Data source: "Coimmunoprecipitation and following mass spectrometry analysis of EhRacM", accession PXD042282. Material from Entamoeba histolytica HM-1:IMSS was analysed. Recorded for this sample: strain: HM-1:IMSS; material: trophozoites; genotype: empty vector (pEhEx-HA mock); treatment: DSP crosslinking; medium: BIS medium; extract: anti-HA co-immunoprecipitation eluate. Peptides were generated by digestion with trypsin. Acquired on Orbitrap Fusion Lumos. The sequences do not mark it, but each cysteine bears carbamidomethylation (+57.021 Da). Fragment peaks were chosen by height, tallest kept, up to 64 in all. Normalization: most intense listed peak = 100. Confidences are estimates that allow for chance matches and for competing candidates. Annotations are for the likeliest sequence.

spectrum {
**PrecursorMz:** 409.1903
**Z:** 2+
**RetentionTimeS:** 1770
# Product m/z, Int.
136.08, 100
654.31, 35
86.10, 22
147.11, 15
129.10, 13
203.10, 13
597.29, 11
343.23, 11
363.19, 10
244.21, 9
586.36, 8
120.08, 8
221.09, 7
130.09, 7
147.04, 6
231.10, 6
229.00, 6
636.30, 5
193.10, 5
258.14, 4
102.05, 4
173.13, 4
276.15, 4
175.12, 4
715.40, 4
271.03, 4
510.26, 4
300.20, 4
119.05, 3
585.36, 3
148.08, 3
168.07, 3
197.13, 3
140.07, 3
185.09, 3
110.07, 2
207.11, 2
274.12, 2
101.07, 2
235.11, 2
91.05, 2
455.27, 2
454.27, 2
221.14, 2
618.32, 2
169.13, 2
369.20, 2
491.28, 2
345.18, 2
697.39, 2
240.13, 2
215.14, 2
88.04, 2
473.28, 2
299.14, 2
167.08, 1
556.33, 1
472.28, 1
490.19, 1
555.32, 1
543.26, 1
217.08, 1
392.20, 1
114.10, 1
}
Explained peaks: 102.05: immonium E, 120.08: immonium F, 129.10: y1-H2O, 130.09: y1-NH3, 136.08: immonium Y, 147.11: y1, 193.10: a2, 207.11: internal SF-CO, 217.08: internal SE, 221.09: b2, 235.11: internal SF, 258.14: y2-H2O, 276.15: y2, 345.18: y3-H2O, 363.19: y3, 510.26: y4, 597.29: y5, 636.30: y6-H2O, 654.31: y6
Match: YGSFSEK (99%)
Mods: none | Calculated mass: 816.3654 Da | Explained intensity: 59% | Backbone bonds with an ion: 6 of 6 | Protein match: non-specific serine/threonine protein kinase (EHI_095940, C4M3E9) | Residues: 100-106 | Stretches of unproven order: none